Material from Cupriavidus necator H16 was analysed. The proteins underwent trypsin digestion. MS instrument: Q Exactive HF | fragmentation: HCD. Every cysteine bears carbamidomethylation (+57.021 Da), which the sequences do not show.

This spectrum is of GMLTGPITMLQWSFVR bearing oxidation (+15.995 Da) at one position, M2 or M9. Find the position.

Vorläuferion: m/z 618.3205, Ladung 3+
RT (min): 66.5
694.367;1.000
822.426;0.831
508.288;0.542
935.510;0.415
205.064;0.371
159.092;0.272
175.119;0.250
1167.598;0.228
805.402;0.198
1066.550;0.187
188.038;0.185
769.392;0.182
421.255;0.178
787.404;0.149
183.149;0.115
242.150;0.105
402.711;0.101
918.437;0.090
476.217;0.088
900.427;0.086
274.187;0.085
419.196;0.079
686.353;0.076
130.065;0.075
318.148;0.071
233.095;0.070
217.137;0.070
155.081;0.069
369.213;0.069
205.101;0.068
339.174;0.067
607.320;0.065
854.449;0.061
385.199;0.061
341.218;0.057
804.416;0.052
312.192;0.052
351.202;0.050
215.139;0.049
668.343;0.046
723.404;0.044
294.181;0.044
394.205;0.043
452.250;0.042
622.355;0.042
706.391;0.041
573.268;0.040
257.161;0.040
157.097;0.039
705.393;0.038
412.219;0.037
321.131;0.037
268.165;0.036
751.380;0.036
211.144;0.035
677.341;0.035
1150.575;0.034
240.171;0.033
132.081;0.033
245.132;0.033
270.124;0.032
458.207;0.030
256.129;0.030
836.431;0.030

Site: M2. Peptide: GM(+15.99)LTGPITMLQWSFVR. b2 at 205.064, y8 at 1066.550 and y9 at 1167.598: consistent with M2, not with M9.

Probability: 0.99
Peak labels:
ion	m/z
y5	694.367
y6	822.426
y4	508.288
y7	935.510
b2	205.064
Imm-W	159.092
y1	175.119
y9	1167.598
y6-NH3	805.402
y8	1066.550
b8-H2O	769.392
y3	421.255
b8	787.404
internal-PI-CO	183.149
internal-LQ	242.150
y6-H2O^2	402.711
b9	918.437
b5	476.217
b9-H2O	900.427
y2	274.187
b4	419.196
b7	686.353
b3	318.148
internal-TM	233.095
internal-ML-CO	217.137
internal-GP	155.081
internal-LTGP	369.213
internal-TM-CO	205.101
y5-NH3^2	339.174
b9-CH4SO	854.449
y6-H2O	804.416
internal-PIT	312.192
internal-LT	215.139
b7-H2O	668.343
b8-CH4SO	723.404
internal-PIT-H2O	294.181
b7-CH4SO	622.355
b6	573.268
y2-NH3	257.161
b5-CH4SO	412.219
internal-GPI	268.165
internal-PI	211.144
y5-NH3	677.341
y9-NH3	1150.575
internal-ML	245.132
b5-H2O	458.207
internal-TGP	256.129